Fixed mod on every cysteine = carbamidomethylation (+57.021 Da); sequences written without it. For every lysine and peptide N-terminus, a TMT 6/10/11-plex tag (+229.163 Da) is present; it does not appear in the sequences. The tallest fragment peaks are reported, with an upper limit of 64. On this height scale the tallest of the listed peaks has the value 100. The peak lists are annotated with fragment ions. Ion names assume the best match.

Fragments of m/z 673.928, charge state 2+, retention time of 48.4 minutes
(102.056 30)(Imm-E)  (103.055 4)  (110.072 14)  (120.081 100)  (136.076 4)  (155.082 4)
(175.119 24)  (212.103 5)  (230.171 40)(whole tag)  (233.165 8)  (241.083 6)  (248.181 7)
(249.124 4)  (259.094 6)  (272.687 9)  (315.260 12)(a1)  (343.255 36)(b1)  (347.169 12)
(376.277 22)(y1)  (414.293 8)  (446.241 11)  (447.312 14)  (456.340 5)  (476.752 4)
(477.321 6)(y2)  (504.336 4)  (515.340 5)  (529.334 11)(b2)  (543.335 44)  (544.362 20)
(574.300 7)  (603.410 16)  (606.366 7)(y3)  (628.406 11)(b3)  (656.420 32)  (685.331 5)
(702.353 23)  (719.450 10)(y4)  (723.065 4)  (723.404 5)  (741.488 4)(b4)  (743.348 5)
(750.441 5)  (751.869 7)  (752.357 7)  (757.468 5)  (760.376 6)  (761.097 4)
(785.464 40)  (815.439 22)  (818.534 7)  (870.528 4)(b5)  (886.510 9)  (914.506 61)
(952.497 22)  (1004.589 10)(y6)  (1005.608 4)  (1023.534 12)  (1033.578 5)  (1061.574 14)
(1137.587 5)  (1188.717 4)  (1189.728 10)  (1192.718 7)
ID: LWVLETK, probability 0.99
Modified residues: only the fixed ones | Formula: C59[13C]8H109N11[15N]2O15 | Explained intensity: 23% | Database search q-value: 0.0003 | Protein: WD repeat-containing protein 43 (Wdr43, G3V920) | Location: 192-198 | Organism: Rattus norvegicus | Residues whose order the peaks leave open: none

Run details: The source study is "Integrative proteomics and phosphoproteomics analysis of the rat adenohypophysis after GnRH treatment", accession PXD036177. Derived from Rattus norvegicus. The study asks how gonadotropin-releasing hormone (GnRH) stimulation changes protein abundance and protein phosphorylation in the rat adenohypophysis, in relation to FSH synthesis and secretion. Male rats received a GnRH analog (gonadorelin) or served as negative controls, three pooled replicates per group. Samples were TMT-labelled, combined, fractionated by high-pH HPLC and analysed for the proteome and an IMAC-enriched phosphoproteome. The protease used was trypsin. Spectra were recorded on Q Exactive HF using HCD fragmentation.